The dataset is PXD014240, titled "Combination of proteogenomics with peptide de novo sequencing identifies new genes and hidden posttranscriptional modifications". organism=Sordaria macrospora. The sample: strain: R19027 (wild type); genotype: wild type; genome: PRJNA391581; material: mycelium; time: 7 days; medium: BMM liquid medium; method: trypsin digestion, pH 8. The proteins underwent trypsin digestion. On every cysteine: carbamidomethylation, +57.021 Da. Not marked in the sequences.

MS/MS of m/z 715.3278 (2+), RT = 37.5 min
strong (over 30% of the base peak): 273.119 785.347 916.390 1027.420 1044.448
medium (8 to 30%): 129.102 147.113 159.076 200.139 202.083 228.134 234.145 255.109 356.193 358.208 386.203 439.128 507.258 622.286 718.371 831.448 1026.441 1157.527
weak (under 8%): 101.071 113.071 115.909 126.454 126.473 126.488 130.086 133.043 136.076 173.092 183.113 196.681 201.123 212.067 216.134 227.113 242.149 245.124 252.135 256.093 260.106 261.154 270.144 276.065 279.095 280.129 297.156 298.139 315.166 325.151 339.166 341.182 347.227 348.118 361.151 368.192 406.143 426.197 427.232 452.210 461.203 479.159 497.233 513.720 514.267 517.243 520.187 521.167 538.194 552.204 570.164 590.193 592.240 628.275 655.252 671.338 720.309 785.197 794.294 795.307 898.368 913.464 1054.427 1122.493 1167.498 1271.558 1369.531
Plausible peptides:
  ASNLQMYDCISK (0.99)
PTMs: only the fixed ones
Error: +2.3 ppm
Backbone bonds with an ion: 10 of 11
Species: Sordaria macrospora
Peak labels:
147.113 y1
234.145 y2
347.227 y3
507.258 y4
622.286 y5
785.347 y6
916.390 y7
1044.448 y8
1157.527 y9
159.076 b2
273.119 b3
386.203 b4
514.267 b5
129.102 y1-H2O
130.086 y1-NH3
216.134 y2-H2O
1026.441 y8-H2O
1027.420 y8-NH3
513.720 y8-H2O^2
255.109 b3-H2O
256.093 b3-NH3
368.192 b4-H2O
497.233 b5-NH3
628.275 b6-NH3
245.124 a3
358.208 a4
183.113 int. IS-H2O
200.139 int. NL-CO
201.123 int. IS
202.083 int. SN
228.134 int. NL
242.149 int. LQ
260.106 int. QM
276.065 int. DC
279.095 int. YD
297.156 int. SNL-H2O
315.166 int. SNL
356.193 int. NLQ
361.151 int. CIS
439.128 int. YDC
538.194 int. QMYD
570.164 int. MYDC
101.071 Imm-Q
133.043 Imm-C(cam)
136.076 Imm-Y